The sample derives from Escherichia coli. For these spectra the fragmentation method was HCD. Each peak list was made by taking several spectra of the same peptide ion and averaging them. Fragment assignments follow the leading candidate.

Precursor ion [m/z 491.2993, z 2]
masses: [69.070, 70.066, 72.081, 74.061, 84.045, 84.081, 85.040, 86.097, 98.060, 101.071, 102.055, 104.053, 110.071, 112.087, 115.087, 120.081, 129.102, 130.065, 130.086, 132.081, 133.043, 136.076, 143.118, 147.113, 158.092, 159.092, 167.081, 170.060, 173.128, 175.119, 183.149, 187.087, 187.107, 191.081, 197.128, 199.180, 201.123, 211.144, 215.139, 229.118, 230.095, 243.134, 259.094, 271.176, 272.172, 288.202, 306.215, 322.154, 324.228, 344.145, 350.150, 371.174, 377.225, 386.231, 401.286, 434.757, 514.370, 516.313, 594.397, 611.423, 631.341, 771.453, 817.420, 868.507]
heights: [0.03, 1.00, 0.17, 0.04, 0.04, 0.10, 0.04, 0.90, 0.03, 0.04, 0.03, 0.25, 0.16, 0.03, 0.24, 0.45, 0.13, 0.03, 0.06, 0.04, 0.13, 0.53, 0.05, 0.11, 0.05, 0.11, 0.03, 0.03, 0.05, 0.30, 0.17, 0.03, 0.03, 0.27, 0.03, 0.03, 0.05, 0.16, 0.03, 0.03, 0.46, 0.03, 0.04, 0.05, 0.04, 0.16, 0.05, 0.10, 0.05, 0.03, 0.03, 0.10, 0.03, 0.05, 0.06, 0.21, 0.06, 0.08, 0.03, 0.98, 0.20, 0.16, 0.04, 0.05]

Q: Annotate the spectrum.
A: y1 (175.119), y2 (288.202), y3 (401.286), y4 (514.370), y5 (611.423), y5 2+ (306.215), y6 (771.453), y6 2+ (386.231), y7 (868.507), y7 2+ (434.757), b2 (211.144), b3 (371.174), y1-NH3 (158.092), y2-NH3 (271.176), y5-NH3 (594.397), a2 (183.149), internal-PLL (324.228), imm. P (70.066), imm. L/I (86.097), imm. R-NH3 (112.087), imm. C(cam) (133.043)

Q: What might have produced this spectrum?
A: IPC[Carbamidomethyl]PLLIR, confident

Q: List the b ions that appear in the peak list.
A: b2 and b3.